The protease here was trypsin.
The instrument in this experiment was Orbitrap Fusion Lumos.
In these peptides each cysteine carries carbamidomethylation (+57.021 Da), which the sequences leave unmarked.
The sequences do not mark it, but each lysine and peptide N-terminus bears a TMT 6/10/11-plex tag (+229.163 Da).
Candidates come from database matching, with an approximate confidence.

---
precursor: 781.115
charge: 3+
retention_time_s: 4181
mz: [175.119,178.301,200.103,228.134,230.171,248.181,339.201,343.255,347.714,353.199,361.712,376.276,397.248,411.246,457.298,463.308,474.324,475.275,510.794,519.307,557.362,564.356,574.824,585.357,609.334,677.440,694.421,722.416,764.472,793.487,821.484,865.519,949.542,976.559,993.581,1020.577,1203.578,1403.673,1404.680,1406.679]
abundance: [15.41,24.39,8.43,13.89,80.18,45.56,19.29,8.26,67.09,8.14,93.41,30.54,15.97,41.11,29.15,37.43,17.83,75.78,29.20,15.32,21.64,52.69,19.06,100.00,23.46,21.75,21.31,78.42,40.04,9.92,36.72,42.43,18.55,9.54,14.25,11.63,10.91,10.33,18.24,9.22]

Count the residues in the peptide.
Peptide length = 17 residues.

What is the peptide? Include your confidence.
LNQHVQAQSLQTSLTSK
Certainty: 99%
Also possible: none

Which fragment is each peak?
int QA (200.103), int VQ (228.134), intact tag (230.171), b1 (343.255), b4-NH3 2+ (353.199), b4 2+ (361.712), y1 (376.276), b5 2+ (411.246), b2 (457.298), y2 (463.308), b6 2+ (475.275), b7 2+ (510.794), a3 (557.362), y3 (564.356), b8 2+ (574.824), b3 (585.357), b9-H2O 2+ (609.334), y4 (677.440), a4 (694.421), b4 (722.416), y5 (764.472), a5 (793.487), b5 (821.484), y6 (865.519), b6 (949.542), y7-NH3 (976.559), y7 (993.581), b7 (1020.577)

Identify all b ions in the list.
b1, b2, b3, b4, b5, b6, b7 and b8.